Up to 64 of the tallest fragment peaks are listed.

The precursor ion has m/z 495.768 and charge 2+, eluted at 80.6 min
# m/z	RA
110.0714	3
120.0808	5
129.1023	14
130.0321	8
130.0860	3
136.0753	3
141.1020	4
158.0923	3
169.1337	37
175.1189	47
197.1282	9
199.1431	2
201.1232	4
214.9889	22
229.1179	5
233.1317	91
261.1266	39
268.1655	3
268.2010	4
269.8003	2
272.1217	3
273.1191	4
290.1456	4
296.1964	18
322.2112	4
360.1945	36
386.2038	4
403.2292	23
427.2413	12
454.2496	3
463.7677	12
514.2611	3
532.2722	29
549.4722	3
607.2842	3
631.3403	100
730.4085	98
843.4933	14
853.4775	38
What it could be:
* M[Oxidation]LVVELDR: firm, 99%
Modified residues: oxidation on M1; Calculated mass: 989.5216 Da; Explained intensity: 76%; Bond coverage: 7 of 7; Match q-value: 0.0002; Protein: Ech Hydrogenase, Subunit (NAMH_0634, B9L8U2)
Fragment assignments: {"175.1189": "y1", "290.1456": "y2", "403.2292": "y3", "532.2722": "y4", "631.3403": "y5", "730.4085": "y6", "843.4933": "y7", "261.1266": "b2", "360.1945": "b3", "158.0923": "y1-NH3", "273.1191": "y2-NH3", "386.2038": "y3-NH3", "514.2611": "y4-H2O", "197.1282": "b2-CH4SO", "296.1964": "b3-CH4SO", "233.1317": "a2", "463.7677": "precursor-CH4SO^2", "199.1431": "int(VV)", "201.1232": "int(VE-CO)", "229.1179": "int(VE)"}

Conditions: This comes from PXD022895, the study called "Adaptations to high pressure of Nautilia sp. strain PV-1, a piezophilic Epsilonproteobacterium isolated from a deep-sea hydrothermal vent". Species sampled: Nautilia sp. PV-1. Sample conditions: strain: PV-1; material: cells; genome: NZ_CP026530. Enzyme used for proteolysis: trypsin. Recorded on Q Exactive HF.